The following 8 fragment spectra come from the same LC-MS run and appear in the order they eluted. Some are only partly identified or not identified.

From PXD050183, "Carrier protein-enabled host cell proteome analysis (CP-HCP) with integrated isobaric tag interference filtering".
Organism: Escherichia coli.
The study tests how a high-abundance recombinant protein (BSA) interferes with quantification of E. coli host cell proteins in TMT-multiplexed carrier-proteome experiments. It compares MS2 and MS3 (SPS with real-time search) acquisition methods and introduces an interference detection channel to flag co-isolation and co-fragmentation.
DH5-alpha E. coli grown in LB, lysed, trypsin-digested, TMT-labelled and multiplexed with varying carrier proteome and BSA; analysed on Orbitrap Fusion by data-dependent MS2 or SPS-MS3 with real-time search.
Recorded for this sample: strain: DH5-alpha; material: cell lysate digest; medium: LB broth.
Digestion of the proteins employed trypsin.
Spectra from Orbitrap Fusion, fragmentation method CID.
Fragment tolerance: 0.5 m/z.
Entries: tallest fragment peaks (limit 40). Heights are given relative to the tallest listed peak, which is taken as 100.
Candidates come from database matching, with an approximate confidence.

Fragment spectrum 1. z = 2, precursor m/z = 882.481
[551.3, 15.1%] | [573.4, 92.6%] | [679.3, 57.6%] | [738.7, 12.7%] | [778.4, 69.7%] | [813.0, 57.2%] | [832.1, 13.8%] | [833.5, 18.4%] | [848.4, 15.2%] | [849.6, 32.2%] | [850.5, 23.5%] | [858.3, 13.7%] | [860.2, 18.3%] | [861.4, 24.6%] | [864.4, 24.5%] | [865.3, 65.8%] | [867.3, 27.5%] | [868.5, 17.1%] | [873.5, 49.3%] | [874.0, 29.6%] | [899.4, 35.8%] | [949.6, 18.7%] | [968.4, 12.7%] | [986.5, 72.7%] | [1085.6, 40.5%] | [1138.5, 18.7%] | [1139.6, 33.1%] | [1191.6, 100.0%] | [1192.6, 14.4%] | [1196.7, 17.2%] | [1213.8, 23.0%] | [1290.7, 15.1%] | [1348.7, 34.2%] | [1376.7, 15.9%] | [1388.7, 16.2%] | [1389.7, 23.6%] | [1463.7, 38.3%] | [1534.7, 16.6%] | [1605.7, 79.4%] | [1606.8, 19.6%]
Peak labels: 573.4 = y5 | 899.4 = y8 | 986.5 = y9 | 1085.6 = y10 | 1213.8 = y11 | 1376.7 = y12 | 1463.7 = y13 | 551.3 = b3 | 679.3 = b4 | 778.4 = b5 | 865.3 = b6 | 1191.6 = b9 | 1290.7 = b10 | 1389.7 = b11 | 968.4 = y9-H2O | 848.4 = b6-NH3 | 873.5 = prec-H2O 2+ | 1192.6 = b9 M+1
Proposed peptide: (tmt)-ASYQVSPNDVVSIR
Confidence: 99%
Intensity explained: 57%
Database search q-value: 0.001

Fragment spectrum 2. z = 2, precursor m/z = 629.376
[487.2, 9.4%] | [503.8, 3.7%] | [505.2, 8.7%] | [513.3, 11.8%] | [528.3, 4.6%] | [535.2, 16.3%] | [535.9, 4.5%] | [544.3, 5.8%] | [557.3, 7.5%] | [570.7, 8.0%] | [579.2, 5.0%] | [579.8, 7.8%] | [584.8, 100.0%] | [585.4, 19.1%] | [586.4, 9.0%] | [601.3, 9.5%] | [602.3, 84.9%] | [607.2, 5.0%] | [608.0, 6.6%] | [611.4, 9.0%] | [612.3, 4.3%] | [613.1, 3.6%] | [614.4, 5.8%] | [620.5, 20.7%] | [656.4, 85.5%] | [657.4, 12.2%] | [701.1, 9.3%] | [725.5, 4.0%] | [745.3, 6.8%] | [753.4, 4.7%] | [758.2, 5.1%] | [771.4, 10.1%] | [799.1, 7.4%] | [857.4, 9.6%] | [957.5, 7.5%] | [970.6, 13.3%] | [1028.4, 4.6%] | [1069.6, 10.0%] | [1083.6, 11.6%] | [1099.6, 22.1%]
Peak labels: 557.3 = y5 | 656.4 = y6 | 771.4 = y7 | 957.5 = y9 | 487.2 = b3 | 602.3 = b4 | 758.2 = b6 | 857.4 = b7 | 970.6 = b8 | 1083.6 = b9 | 753.4 = y7-H2O | 620.5 = prec-H2O 2+ | 657.4 = y6 M+1
Proposed peptide: (tmt)-AGEN(deam)VGVLLR
Confidence: 99%
Intensity explained: 47%
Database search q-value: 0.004

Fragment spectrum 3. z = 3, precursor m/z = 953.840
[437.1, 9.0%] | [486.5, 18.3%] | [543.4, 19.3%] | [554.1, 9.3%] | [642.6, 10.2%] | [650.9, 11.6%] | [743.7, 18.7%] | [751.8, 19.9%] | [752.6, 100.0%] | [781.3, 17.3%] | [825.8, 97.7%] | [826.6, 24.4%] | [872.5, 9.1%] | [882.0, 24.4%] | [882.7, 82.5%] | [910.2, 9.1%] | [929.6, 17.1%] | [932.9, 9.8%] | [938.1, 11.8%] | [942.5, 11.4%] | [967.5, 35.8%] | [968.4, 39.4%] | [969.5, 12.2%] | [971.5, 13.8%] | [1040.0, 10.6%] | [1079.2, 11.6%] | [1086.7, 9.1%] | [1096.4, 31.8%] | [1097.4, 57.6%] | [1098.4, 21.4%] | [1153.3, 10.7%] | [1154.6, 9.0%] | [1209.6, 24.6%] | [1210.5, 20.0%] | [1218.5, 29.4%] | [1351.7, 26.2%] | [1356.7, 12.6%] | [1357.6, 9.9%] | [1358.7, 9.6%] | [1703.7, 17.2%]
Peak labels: 554.1 = y4 | 781.3 = y6 | 910.2 = y7 | 967.5 = y8 | 1096.4 = y9 | 1209.6 = y10 | 1356.7 = y11 | 872.5 = b4 | 437.1 = b4 2+ | 971.5 = b5 | 486.5 = b5 2+ | 543.4 = b6 2+ | 650.9 = b9 2+ | 751.8 = b11 2+ | 825.8 = b12 2+ | 882.0 = b13 2+ | 1040.0 = b16 2+ | 1153.3 = b18 2+ | 1210.5 = y10 M+1 | 1357.6 = y11 M+1
Proposed peptide: (tmt)-K(tmt)ATIVNAGSSDFLEGEQVEYSR as its M+1 isotope
Confidence: 75%
Lower-ranked matches: (tmt)-K(tmt)ATIVN(deam)AGSSDFLEGEQVEYSR - 5%

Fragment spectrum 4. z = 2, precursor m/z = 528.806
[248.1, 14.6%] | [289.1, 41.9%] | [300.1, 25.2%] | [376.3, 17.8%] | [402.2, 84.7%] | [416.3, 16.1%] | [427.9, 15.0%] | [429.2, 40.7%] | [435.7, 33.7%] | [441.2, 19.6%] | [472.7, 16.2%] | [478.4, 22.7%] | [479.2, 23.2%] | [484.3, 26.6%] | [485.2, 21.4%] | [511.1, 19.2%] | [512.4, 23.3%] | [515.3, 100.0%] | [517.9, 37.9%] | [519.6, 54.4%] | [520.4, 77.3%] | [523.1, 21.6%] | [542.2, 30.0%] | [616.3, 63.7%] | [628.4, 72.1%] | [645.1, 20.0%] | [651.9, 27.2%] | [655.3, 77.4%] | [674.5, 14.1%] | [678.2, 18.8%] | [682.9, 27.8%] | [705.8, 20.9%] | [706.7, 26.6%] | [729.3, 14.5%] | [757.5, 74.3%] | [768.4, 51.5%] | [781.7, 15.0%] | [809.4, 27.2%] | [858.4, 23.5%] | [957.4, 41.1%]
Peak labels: 289.1 = y2 | 402.2 = y3 | 515.3 = y4 | 628.4 = y5 | 757.5 = y6 | 435.7 = y7 2+ | 300.1 = b3 | 429.2 = b4 | 542.2 = b5 | 655.3 = b6 | 768.4 = b7 | 519.6 = prec-H2O 2+
Proposed peptide: DALELLINR
Confidence: 99%
Intensity explained: 49%
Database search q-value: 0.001

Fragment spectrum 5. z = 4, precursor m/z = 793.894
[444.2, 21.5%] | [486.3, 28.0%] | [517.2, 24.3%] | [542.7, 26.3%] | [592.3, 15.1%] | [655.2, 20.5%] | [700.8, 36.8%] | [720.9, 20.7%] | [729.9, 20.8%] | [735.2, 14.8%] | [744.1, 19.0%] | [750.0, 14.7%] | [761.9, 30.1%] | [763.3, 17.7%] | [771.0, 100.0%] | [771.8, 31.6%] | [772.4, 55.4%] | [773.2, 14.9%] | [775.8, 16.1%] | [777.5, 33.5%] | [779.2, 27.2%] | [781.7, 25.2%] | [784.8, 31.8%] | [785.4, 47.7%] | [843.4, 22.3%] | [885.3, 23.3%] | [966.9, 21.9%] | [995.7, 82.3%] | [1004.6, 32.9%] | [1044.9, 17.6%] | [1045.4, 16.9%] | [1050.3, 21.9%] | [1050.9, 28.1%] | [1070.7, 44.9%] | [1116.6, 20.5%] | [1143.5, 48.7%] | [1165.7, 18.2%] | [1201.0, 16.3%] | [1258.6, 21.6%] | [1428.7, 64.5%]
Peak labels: 772.4 = y8 | 843.4 = y9 | 771.0 = y16 2+ | 885.3 = y19 2+ | 966.9 = y20 2+ | 995.7 = y21 2+ | 1044.9 = y22 2+ | 486.3 = b7 2+ | 542.7 = b8 2+ | 592.3 = b9 2+ | 1050.9 = b19 2+ | 1201.0 = b22 2+ | 1165.7 = b21 2+ or b9-H2O
Proposed peptide: (tmt)-GAHIYAEIVGYGATSDGADMVAPSGEGAVR + a sodium ion in place of a proton (+21.982 Da) (site open)
Confidence: 40%

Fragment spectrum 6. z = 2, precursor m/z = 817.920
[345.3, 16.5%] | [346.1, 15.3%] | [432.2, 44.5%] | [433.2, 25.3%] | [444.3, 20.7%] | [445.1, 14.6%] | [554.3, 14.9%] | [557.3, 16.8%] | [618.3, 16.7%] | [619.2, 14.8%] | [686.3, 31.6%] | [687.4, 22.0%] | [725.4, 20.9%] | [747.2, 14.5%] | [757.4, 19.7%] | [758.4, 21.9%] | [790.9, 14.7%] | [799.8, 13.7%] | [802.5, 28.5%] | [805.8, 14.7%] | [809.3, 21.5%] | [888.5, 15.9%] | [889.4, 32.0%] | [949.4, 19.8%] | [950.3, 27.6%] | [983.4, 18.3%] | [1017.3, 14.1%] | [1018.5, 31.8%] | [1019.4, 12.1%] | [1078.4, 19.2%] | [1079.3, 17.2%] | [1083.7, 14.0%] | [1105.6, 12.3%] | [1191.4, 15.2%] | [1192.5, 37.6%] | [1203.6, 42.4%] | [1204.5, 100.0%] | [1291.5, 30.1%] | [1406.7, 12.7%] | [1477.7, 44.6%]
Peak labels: 432.2 = y4 | 618.3 = y6 | 747.2 = y7 | 949.4 = y9 | 1078.4 = y10 | 444.3 = b2 | 557.3 = b3 | 686.3 = b4 | 757.4 = b5 | 888.5 = b6 | 1017.3 = b7 | 1203.6 = b9 | 345.3 = y3 or b1
Proposed peptide: (tmt)-DVLEAMQ(deam)ADSGIR
Confidence: 98%
Intensity explained: 31%
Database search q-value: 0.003

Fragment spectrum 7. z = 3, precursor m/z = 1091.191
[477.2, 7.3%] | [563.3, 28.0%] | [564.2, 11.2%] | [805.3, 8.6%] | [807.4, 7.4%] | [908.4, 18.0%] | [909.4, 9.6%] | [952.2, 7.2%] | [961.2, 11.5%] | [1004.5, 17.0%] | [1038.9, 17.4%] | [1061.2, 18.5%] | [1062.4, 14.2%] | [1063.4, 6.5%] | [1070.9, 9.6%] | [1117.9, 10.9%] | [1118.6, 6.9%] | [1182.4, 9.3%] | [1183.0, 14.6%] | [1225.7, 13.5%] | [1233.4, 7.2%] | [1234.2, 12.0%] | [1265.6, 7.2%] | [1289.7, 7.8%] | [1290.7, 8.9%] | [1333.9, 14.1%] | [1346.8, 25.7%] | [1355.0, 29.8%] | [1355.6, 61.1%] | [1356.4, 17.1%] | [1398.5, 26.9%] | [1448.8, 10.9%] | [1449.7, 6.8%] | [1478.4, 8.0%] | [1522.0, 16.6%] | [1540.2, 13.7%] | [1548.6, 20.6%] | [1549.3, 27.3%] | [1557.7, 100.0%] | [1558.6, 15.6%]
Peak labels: 477.2 = y2 | 807.4 = y5 | 908.4 = y6 | 961.2 = y14 2+ | 1234.2 = y18 2+ | 1355.6 = y20 2+ | 1478.4 = y22 2+ | 563.3 = b3 | 805.3 = b5 | 1062.4 = b7 | 1004.5 = b14 2+ | 1061.2 = b15 2+ | 1117.9 = b16 2+ | 1183.0 = b17 2+ | 1233.4 = b18 2+ | 1333.9 = b20 2+ | 1398.5 = b21 2+ | 1448.8 = b22 2+ | 952.2 = y14-H2O 2+ | 1289.7 = y19-H2O 2+ | 564.2 = b3 M+1 | 909.4 = y6 M+1 | 1063.4 = b7 M+1
Proposed peptide: (tmt)-SMDLEQEC(cam)EQ(deam)LREELNETNSETK(tmt)
Confidence: 50%
Lower-ranked matches: (tmt)-SMDLEQEC(cam)EQLREELN(deam)ETNSETK(tmt) - 25%; (tmt)-SMDLEQ(deam)EC(cam)EQLREELNETNSETK(tmt) - 15%

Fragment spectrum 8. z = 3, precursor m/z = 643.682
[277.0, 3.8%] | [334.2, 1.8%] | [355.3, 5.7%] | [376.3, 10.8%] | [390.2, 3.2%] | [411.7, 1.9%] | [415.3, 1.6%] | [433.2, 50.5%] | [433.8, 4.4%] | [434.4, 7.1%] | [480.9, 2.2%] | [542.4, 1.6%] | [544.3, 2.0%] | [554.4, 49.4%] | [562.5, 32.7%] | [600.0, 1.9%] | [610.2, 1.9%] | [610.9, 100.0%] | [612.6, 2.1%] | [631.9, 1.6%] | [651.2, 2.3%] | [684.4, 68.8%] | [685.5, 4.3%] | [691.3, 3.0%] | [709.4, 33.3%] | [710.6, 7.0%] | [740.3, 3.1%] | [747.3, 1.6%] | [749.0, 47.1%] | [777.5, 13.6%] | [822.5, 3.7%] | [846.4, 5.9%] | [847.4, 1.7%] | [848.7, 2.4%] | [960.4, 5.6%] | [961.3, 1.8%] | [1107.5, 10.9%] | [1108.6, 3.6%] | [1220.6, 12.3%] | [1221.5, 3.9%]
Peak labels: 376.3 = y1 | 433.2 = y2 | 562.5 = y3 | 709.4 = y4 | 355.3 = y4 2+ | 822.5 = y5 | 747.3 = b4 | 846.4 = b5 | 960.4 = b6 | 480.9 = b6 2+ | 1107.5 = b7 | 554.4 = b7 2+ | 1220.6 = b8 | 610.9 = b8 2+ | 684.4 = b9 2+ | 749.0 = b10 2+ | 777.5 = b11 2+ | 544.3 = y3-H2O | 691.3 = y4-H2O | 847.4 = b5 M+1 | 961.3 = b6 M+1 | 1108.6 = b7 M+1 | 1221.5 = b8 M+1
Proposed peptide: (tmt)-EQEMVNFLFEGK(tmt)
Confidence: 99%
Intensity explained: 90%
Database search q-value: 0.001